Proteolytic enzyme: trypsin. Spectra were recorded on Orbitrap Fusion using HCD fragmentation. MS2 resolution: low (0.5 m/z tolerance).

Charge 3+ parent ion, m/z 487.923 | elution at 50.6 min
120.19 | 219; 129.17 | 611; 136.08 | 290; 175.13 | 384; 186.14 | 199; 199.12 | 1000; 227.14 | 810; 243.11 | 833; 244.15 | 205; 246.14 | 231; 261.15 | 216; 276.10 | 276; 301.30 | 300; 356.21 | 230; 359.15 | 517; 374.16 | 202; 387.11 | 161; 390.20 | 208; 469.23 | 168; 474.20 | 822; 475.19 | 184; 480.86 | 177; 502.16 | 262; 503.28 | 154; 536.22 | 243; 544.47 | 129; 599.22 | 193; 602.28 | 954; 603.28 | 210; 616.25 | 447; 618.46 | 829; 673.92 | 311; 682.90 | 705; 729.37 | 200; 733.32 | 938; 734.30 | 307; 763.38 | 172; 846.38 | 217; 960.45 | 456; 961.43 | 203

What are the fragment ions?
[(175.13, "y1"), (199.12, "a2"), (227.14, "b2"), (246.14, "y2"), (356.21, "b6-H2O^2 or b3-H2O"), (359.15, "y3"), (374.16, "b3"), (474.20, "y4"), (475.19, "y4+i"), (480.86, "y8^2"), (502.16, "b4"), (536.22, "y9-NH3^2 or y9-H2O^2"), (599.22, "b5-NH3"), (602.28, "y5"), (603.28, "y5+i"), (616.25, "b5"), (618.46, "y10^2"), (682.90, "y11^2"), (729.37, "b6"), (733.32, "y6"), (734.30, "y6+i"), (846.38, "y7"), (960.45, "y8"), (961.43, "y8+i")]

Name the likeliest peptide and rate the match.
PEFQNIMKDIAR
P(correct): 99%

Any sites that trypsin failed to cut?
Yes; the enzyme missed 1, after K8.